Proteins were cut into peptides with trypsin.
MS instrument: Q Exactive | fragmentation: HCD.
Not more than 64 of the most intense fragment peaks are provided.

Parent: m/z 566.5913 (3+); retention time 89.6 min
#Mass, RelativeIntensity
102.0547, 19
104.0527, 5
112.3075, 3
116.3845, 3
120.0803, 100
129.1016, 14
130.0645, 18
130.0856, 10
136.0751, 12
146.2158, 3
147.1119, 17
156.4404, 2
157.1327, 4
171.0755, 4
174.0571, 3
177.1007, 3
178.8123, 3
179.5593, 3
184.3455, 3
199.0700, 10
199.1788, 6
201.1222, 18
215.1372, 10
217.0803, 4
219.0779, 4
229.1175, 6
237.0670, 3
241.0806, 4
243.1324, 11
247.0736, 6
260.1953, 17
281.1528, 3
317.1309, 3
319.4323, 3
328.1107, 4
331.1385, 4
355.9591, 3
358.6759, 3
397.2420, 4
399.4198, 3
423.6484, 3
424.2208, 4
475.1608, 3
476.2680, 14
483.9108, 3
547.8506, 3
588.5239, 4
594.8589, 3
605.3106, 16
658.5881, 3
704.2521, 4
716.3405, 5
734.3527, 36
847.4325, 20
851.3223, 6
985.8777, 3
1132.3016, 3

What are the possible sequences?
MDIDGDGFLEESELK (99%)

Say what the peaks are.
mz,ion
147.1119,y(1)
260.1953,y(2)
476.2680,y(4)
605.3106,y(5)
734.3527,y(6)
847.4325,y(7)
424.2208,y(7)^2+
247.0736,b(2)
704.2521,b(7)
851.3223,b(8)
129.1016,y(1)-H2O
130.0856,y(1)-NH3
716.3405,y(6)-H2O
358.6759,y(6)-H2O^2+
219.0779,a(2)
199.0700,int. ES-H2O
201.1222,int. DI-CO
215.1372,int. LE-CO
217.0803,int. ES
229.1175,int. DI
243.1324,int. LE
475.1608,int. EESE
102.0547,imm E
104.0527,imm M
120.0803,imm F